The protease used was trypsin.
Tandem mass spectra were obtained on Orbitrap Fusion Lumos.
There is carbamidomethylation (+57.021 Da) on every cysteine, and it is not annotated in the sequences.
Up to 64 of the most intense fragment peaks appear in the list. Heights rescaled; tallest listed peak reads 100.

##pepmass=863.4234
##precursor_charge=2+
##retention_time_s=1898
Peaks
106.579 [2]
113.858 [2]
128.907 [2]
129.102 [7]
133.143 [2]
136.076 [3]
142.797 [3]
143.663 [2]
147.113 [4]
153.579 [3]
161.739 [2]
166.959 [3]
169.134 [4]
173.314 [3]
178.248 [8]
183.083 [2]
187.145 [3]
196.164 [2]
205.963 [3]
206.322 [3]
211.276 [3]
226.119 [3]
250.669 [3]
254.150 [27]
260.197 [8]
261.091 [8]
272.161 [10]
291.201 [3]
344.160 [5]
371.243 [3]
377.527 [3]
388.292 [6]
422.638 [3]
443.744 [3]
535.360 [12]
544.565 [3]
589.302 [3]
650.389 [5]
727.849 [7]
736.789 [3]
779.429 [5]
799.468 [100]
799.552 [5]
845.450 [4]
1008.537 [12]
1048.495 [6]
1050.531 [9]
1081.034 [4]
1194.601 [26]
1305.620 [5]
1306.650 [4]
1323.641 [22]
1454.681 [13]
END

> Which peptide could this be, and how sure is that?
GTIMEGETQEDFKLK
Conf.: near certain
Other possibilities: nothing close

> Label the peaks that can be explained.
[(129.10, "y1-H2O"), (147.11, "y1"), (254.15, "b3-H2O"), (260.20, "y2"), (261.09, "int ME"), (272.16, "b3"), (388.29, "y3"), (535.36, "y4"), (650.39, "y5"), (727.85, "y12++"), (779.43, "y6"), (1008.54, "y8"), (1194.60, "y10"), (1323.64, "y11"), (1454.68, "y12")]

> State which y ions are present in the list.
y1, y2, y3, y4, y5, y6, y8, y10, y11 and y12.

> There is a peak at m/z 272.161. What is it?
Ion: b3. m/z: 272.161. Corresponds to the first 3 residues (GTI), charge 1+.

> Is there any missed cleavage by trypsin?
Cleavage did not occur after K13; the total is 1.